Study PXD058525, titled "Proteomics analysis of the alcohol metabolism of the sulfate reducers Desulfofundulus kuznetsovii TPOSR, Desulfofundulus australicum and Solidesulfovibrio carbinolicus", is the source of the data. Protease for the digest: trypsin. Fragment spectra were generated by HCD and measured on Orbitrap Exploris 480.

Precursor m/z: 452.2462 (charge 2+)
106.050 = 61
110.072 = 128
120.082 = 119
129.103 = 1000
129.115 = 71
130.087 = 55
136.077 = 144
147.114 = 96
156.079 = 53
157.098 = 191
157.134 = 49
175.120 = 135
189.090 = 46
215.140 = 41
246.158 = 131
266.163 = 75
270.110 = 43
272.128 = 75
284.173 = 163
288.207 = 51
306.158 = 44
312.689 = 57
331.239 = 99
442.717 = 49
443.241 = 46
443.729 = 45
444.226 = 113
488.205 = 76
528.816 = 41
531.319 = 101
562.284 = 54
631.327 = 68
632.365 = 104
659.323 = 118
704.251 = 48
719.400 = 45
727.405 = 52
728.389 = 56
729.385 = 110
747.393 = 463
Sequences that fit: {"GVDTAEALK": "high, 98%"}
Modified residues: none | Molecular formula: C38H66N10O15 | Precursor error: +7.7 ppm | Order not fixed by the main ion series: G1-V2, A5-E6, A7-L8
Fragment ions: 129.103 is a2; 130.087 is y1-NH3; 147.114 is y1; 157.098 is b2; 266.163 is y5^2+; 272.128 is b3; 331.239 is y3; 443.241 is prec-H2O^2+; 443.729 is prec-NH3^2+; 531.319 is y5; 632.365 is y6; 729.385 is y7-H2O; 747.393 is y7